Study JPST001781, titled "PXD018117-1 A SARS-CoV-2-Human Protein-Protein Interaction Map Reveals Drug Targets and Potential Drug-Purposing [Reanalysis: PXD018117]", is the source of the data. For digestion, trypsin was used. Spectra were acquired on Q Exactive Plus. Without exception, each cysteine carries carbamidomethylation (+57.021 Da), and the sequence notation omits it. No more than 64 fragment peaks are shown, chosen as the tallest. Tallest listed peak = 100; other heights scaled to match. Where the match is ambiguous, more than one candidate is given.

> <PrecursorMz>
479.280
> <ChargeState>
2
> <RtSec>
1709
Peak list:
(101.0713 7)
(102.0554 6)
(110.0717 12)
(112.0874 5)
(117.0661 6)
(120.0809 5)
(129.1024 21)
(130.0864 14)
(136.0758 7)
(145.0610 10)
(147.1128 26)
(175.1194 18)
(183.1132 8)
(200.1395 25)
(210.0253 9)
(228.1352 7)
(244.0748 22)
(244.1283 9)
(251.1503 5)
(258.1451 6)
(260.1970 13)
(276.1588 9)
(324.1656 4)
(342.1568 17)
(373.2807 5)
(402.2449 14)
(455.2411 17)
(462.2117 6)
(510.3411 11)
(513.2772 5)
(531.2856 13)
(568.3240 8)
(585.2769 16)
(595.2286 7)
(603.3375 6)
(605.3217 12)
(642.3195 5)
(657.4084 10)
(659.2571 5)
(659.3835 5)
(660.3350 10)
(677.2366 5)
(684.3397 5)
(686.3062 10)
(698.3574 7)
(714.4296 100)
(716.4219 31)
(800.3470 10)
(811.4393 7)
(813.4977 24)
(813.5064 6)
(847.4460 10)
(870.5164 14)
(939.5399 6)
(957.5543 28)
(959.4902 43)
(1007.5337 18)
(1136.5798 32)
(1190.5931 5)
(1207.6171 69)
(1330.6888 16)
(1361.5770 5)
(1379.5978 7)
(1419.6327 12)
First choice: SGVGFHILK [confident]
Modified residues: none; Molecular formula: C45H72N12O11; Matched intensity: 42%; Bond coverage: 8 of 8; Residues whose order the peaks leave open: none
What each peak is:
110.0717,Imm-H
117.0661,a2
120.0809,Imm-F
129.1024,y1-H2O
130.0864,y1-NH3
145.0610,b2
147.1128,y1
244.1283,b3
260.1970,y2
342.1568,int. GFH
373.2807,y3
455.2411,int. GFHI
510.3411,y4
585.2769,b6
657.4084,y5
698.3574,b7
714.4296,y6
811.4393,b8
813.4977,y7
870.5164,y8
957.5543,parent